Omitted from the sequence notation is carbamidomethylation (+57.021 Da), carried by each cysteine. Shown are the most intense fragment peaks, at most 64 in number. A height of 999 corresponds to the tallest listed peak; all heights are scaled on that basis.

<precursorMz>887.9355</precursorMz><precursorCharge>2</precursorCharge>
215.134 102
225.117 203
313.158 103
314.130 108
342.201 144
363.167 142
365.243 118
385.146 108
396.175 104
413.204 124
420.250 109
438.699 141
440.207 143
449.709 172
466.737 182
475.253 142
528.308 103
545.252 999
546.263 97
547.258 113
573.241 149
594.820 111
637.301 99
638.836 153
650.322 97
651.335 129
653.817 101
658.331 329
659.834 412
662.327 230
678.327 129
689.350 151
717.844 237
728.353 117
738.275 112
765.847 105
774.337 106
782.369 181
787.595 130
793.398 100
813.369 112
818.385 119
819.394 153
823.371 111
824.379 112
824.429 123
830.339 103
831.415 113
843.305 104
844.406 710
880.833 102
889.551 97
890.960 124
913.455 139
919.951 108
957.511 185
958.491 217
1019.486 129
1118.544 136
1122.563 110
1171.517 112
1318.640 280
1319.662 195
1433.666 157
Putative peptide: EIVDPTYLWIGPN[Deamidated]EK (0.65)
Matched peaks:
m/z 545.25: y5
m/z 844.41: y7
m/z 659.83: y11++
m/z 658.33: y6
m/z 1318.64: y11
m/z 225.12: b2-H2O
m/z 957.51: y8
m/z 1433.67: y12
m/z 342.20: b3
m/z 475.25: internal PTYL
m/z 913.46: b8-H2O
m/z 651.34: y11-NH3++
m/z 818.39: b7
m/z 314.13: internal DPT
m/z 215.13: a2
m/z 637.30: b6-H2O

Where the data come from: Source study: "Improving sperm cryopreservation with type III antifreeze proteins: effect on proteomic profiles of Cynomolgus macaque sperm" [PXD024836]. Experimental condition: organism: Macaca fascicularis; material: sperm. Proteins were subjected to digestion with trypsin. Note that the instrument was timsTOF Pro.